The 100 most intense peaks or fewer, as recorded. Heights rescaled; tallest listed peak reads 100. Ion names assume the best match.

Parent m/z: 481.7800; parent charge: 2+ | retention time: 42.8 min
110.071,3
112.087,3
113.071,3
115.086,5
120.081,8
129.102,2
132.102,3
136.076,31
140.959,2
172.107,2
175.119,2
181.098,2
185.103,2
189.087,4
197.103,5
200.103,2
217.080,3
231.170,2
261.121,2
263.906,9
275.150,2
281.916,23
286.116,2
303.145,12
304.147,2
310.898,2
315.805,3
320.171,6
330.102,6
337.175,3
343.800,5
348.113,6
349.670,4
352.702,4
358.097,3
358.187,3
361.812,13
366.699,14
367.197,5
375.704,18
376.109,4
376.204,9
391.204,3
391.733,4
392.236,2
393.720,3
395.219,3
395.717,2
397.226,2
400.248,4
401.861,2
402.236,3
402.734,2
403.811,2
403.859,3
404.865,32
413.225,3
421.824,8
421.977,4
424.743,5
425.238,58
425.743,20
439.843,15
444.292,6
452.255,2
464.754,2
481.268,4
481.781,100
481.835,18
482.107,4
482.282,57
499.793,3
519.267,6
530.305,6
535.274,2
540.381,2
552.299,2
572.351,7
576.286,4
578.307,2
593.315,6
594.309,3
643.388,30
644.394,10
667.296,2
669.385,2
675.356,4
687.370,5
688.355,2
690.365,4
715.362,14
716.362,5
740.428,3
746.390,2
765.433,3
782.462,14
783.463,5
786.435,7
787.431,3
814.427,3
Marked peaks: y1 (132.102), y2 (231.170), y4 (444.292), y5 (572.351), y6 (643.388), y7 2+ (400.248), b2 (320.171), b3 (391.204), b4 (519.267), b5 (576.286), b6 2+ (366.699), y7-NH3 (782.462), y7-NH3 2+ (391.733), b2-NH3 (303.145), b6-NH3 (715.362), b6-NH3 2+ (358.187), b7-NH3 (814.427), precursor 2+ (481.781), internal RAQG (413.225), immonium R-NH3 (112.087), immonium Y (136.076), b2-NH3 isotope (304.147), b6 2+ isotope (367.197), y7-NH3 2+ isotope (392.236), precursor 2+ isotope (482.282), y6 isotope (644.394), b6-NH3 isotope (716.362), y7-NH3 isotope (783.463)
Call: YRAQGRVL - very high, 99%
Mods: none
Calculated mass: 961.5457 Da
Precursor mass error: -0.3 ppm
Bond coverage: 7 of 7
From protein: Ninein (NIN, Q8N4C6)

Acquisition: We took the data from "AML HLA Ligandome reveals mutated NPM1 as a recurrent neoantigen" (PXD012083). Sample source (organism): Homo sapiens. Sample conditions: material: peripheral blood mononuclear cells; clinical group: acute myeloid leukemia; extract: HLA-bound peptides (immunoprecipitation). Digestion: none; peptides measured without protease treatment. Fragmentation was done with HCD.